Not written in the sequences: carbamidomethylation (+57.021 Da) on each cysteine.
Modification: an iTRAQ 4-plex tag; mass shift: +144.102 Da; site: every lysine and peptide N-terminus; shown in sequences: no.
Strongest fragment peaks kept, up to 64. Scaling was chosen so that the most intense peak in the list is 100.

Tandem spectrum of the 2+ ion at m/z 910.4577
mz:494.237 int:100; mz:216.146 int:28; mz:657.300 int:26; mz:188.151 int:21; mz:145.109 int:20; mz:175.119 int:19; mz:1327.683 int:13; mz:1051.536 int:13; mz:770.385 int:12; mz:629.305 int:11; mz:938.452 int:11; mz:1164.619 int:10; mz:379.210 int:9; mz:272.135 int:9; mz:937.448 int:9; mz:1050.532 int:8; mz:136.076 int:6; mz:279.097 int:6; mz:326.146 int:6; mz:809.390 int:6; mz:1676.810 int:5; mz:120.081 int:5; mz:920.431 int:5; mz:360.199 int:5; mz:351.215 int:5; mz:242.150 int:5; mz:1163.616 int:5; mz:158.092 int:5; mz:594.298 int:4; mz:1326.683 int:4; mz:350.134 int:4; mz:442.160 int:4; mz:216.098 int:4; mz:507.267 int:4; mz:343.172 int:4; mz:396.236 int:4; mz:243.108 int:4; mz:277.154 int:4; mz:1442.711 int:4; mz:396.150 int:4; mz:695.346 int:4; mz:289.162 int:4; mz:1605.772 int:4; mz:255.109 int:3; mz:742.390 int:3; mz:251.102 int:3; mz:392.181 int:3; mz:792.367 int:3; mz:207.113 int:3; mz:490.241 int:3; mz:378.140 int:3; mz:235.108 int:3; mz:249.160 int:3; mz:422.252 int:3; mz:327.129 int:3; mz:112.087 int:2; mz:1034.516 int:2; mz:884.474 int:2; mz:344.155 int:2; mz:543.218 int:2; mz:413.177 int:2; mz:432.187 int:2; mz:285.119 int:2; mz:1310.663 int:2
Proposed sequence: AYDYLIQNTSFANR (99%)
Mods: only the fixed ones | Calculated mass: 1818.9022 Da | Precursor mass error: -0.8 ppm | Bonds covered: 13 of 13 | Source protein: Tripeptidyl-peptidase 2 (Tpp2, Q64514) | Position in protein: 507-520 | Precursor neutral mass: 1818.901 Da
Identified fragments: 112.09 = immonium R-NH3 | 120.08 = immonium F | 136.08 = immonium Y | 145.11 = tag ion | 158.09 = y1-NH3 | 175.12 = y1 | 188.15 = a1 | 207.11 = internal SF-CO | 216.10 = internal NT | 216.15 = b1 | 235.11 = internal SF | 242.15 = internal IQ | 243.11 = internal QN | 249.16 = internal YL-CO | 251.10 = internal YD-CO | 272.14 = y2-NH3 | 277.15 = internal YL | 279.10 = internal YD | 289.16 = y2 | 326.15 = internal QNT-H2O | 343.17 = y3-NH3 | 344.16 = internal QNT | 351.22 = a2 | 360.20 = y3 | 379.21 = b2 | 392.18 = internal DYL | 442.16 = internal YDY | 490.24 = y4-NH3 | 494.24 = b3 | 507.27 = y4 | 594.30 = y5 | 629.31 = a4 | 657.30 = b4 | 695.35 = y6 | 742.39 = a5 | 770.39 = b5 | 792.37 = y7-NH3 | 809.39 = y7 | 937.45 = y8 | 1050.53 = y9 | 1163.62 = y10 | 1326.68 = y11 | 1442.71 = b11-H2O

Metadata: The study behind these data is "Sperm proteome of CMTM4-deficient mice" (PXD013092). The specimen is from Mus musculus. The sample: material: sperm; itraq mix: Cmtm4 knockout and wild type. Proteins were subjected to digestion with trypsin. Source instrument: Q Exactive.